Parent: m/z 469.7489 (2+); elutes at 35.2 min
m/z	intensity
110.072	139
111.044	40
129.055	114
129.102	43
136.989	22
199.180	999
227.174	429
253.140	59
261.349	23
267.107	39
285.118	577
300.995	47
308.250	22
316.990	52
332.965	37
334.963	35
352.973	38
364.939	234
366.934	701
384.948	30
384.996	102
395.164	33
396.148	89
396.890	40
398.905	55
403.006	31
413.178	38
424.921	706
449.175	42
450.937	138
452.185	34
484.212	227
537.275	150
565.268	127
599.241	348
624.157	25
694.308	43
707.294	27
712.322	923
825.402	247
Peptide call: ILLDAQHE
Estimated confidence: 0.99
Modifications: none | Precursor mass error: -3.9 ppm | Bonds covered: 6 of 7 | Precursor neutral mass: 937.483 Da
Annotation: 110.072 is immonium H; 199.180 is a2+; 227.174 is b2+; 267.107 is y2-H2O+; 285.118 is y2+; 395.164 is y3-H2O+; 396.148 is y3-NH3+; 413.178 is y3+; 452.185 is int(DAQH); 484.212 is y4+; 599.241 is y5+; 694.308 is y6-H2O+; 712.322 is y6+; 825.402 is y7+

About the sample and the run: organism=Homo sapiens. Frag. method: HCD.